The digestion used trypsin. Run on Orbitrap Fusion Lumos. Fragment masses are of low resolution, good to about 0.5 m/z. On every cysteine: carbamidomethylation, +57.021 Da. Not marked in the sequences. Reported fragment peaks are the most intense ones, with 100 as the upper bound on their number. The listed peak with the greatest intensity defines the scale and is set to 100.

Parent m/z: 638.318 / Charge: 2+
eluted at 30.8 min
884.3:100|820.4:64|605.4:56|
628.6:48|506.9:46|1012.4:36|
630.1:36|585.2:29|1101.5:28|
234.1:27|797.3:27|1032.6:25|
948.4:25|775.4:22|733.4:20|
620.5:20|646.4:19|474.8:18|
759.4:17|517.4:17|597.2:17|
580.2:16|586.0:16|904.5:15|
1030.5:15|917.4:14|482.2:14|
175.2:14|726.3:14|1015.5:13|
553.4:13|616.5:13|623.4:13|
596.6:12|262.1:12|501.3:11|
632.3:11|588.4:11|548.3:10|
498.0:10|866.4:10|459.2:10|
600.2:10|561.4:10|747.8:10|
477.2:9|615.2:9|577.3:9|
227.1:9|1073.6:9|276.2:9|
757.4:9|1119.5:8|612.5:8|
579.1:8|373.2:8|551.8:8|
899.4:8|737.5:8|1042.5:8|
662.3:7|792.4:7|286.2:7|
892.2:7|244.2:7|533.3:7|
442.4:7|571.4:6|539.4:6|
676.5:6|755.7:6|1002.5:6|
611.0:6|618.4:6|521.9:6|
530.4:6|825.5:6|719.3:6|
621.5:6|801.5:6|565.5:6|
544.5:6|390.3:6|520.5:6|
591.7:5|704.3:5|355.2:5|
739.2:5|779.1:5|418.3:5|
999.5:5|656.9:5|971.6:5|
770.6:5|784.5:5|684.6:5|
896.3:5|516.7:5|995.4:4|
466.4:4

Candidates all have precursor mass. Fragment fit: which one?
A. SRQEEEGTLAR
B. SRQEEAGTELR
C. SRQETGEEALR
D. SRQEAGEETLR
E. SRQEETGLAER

A fits best.

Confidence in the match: near certain
Interpreted peaks:
506.9	b9-18^2
1012.4	b9-18
1101.5	b10
1032.6	y9
775.4	y7
646.4	y6
759.4	b6
517.4	y5
904.5	y8
1030.5	b9
917.4	b8
175.2	y1
1015.5	y9-17
501.3	b4
227.1	b2-17
1073.6	a10
899.4	b8-18
244.2	b2
1002.5	a9
355.2	b3-17